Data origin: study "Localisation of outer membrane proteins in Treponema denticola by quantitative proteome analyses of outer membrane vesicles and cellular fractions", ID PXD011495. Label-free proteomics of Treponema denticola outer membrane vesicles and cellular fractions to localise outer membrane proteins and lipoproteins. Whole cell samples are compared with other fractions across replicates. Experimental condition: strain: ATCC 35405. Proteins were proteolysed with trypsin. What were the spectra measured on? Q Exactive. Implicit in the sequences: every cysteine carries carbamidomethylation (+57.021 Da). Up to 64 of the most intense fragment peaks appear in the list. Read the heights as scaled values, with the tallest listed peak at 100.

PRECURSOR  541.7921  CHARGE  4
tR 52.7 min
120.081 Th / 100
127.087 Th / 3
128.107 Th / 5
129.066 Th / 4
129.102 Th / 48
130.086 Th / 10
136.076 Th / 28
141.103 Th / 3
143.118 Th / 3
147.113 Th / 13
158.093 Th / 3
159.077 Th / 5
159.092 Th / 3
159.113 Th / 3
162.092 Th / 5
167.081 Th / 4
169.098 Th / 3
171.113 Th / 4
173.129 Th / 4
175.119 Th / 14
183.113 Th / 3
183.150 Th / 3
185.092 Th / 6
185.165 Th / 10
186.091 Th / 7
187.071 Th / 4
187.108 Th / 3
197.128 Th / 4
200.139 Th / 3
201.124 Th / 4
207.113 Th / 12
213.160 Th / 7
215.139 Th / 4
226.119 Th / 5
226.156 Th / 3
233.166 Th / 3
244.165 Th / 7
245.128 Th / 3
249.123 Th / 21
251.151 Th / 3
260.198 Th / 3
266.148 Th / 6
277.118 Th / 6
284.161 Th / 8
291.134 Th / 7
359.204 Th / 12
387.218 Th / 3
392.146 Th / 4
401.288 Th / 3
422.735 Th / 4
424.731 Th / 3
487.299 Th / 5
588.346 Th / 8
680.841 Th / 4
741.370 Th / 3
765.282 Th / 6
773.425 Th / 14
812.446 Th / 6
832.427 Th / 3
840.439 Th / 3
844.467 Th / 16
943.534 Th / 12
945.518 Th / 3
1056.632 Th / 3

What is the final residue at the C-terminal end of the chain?
It is arginine (R).

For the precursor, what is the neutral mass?
Result 2163.139 Da; calc: (m/z − 1.00728) × 4.

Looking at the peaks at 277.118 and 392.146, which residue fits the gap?
Observed 115.028, residue mass 115.027, matched to aspartate (D).

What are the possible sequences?
FEDASFKPSVIVAGQTKPSR (99%)

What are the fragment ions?
175.119: y1 +R; 359.204: y3 +PS; 487.299: y4 +K; 588.346: y5 +T; 773.425: y7 +GQ; 387.218: y7(2+); 844.467: y8 +A; 422.735: y8(2+); 943.534: y9 +V; 277.118: b2 +FE; 392.146: b3 +D; 158.093: y1-17; 245.128: y2-17; 249.123: a2; 129.066: AG internal; 143.118: VA-28 internal; 159.077: AS internal; 159.113: SV-28 internal; 167.081: PS-18 internal; 169.098: SV-18 internal; 171.113: VA internal; 185.092: PS internal; 185.165: VI-28 internal; 187.071: DA internal; 187.108: SV internal; 213.160: VI internal; 226.156: KP internal; 266.148: PSV-18 internal; 284.161: PSV internal; 120.081: imm. F

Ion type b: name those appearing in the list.
b2 and b3.

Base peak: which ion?
For m/z 120.081, the assignment is imm. F: the immonium ion of phenylalanine.